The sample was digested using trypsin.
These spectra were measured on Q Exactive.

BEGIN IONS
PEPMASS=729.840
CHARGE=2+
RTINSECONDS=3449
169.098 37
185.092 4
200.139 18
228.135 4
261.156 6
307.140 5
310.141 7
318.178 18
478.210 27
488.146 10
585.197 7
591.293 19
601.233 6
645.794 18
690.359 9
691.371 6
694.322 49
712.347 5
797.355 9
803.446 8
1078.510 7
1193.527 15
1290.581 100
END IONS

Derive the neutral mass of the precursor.
M = (m/z − 1.00728) × 2 = 1457.665 Da.

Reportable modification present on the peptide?
Modified: yes (carbamidomethylation on C5 and carbamidomethylation on C10).

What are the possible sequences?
{"APPDC[Carbamidomethyl]DIVLC[Carbamidomethyl]GNK": "99%"}

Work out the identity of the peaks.
169.098  b2
261.156  y2
310.141  PPD internal
318.178  y3
478.210  y4
488.146  PDC[Carbamidomethyl]D internal
585.197  PPDC[Carbamidomethyl]D internal
591.293  y5
601.233  PDC[Carbamidomethyl]DI internal
645.794  y11²⁺
690.359  y6
694.322  y12²⁺
803.446  y7
1078.510  y9
1193.527  y10
1290.581  y11

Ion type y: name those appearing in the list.
y2, y3, y4, y5, y6, y7, y9, y10, y11 and y12.